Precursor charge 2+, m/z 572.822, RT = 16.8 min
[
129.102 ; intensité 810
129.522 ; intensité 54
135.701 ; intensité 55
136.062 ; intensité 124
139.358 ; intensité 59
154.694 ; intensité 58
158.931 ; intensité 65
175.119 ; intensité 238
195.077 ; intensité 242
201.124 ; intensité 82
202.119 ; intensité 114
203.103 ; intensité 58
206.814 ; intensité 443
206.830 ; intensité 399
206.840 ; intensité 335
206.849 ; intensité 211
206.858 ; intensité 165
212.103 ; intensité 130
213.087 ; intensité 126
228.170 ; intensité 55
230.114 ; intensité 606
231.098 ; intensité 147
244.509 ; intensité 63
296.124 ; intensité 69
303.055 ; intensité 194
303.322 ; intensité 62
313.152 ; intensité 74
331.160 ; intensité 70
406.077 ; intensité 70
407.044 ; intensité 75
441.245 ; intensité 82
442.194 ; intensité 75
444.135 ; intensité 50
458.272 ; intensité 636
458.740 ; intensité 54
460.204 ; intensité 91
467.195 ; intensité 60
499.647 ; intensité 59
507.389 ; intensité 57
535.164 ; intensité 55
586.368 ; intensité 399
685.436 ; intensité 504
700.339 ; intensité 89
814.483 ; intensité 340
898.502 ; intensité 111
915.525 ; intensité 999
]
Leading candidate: TQTEVKPSVR
Estimated confidence: 99%
Share of listed intensity explained: 54% | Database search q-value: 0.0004 | Protein match: Endothelial lipase (LIPG, Q9Y5X9) | Location: 41-50 | Specificity: one end was not made by the enzyme | Residues whose order the peaks leave open: T1-Q2, P7-V9
Fragment ions:
915.525,y8
458.272,y4
230.114,b2
685.436,y6
586.368,y5
814.483,y7
175.119,y1
231.098,internal TE
212.103,b2-H2O
213.087,b2-NH3
202.119,a2
898.502,y8-NH3
460.204,b4
441.245,y4-NH3
442.194,b4-H2O
313.152,b3-H2O
331.160,b3
203.103,internal TE-CO
228.170,internal VK

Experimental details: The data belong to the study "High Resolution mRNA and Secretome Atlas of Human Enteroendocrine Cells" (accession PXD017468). This one is from Homo sapiens. Recorded for this sample: material: organoid conditioned medium; treatment: forskolin; dose: 10 µM; time: 24 h secretion after 5 days differentiation; extract: 10 kDa filtrate, endogenous peptides. Cleavage enzyme: trypsin. Fragment spectra were generated by HCD and measured on Q Exactive HF.